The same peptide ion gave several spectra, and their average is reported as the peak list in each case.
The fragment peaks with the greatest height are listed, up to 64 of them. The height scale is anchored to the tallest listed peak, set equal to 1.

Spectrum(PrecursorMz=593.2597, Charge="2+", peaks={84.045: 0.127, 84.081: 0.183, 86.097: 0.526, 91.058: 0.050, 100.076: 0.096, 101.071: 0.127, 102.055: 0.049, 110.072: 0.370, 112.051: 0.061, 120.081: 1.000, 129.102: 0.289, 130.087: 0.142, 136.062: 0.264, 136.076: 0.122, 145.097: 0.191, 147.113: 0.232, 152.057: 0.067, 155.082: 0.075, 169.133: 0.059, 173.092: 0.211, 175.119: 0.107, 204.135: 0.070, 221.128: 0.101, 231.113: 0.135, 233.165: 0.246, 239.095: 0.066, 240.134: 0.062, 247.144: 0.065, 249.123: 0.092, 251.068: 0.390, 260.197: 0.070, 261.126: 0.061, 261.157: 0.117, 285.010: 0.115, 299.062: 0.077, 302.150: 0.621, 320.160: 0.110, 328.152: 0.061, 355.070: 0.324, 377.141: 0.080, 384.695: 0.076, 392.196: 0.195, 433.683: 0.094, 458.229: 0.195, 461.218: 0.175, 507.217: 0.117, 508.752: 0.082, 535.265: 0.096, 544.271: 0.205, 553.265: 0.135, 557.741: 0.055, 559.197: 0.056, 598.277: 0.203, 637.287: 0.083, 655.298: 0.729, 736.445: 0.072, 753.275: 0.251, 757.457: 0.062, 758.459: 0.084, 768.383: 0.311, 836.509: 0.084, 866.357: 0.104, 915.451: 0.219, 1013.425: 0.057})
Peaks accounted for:
- y1, 147.113
- y2, 204.135
- y3, 261.157
- y4, 392.196
- y7, 753.275
- y7²⁺, 377.141
- y8, 866.357
- y8²⁺, 433.683
- y9, 1013.425
- y9²⁺, 507.217
- y10²⁺, 557.741
- b2, 173.092
- b3, 320.160
- y1-H2O, 129.102
- y1-NH3, 130.087
- y5-H2O, 461.218
- y5-H2O²⁺, 231.113
- b2-H2O, 155.082
- b3-H2O, 302.150
- a2, 145.097
- precursor-H3PO4²⁺, 544.271
- TF-CO internal, 221.128
- TF internal, 249.123
- imm K-NH3, 84.081
- imm L/I, 86.097
- imm H, 110.072
- imm F, 120.081
Sequence: ATFIGH(+79.97)SMGGK, probability 99%
Modifications: phosphorylation on H6; Share of listed intensity explained: 53%; Backbone bonds with an ion: 8 of 10; From protein: Esterase YbfF (ybfF, P75736)

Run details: organism=Escherichia coli. Fragmentation technique: HCD.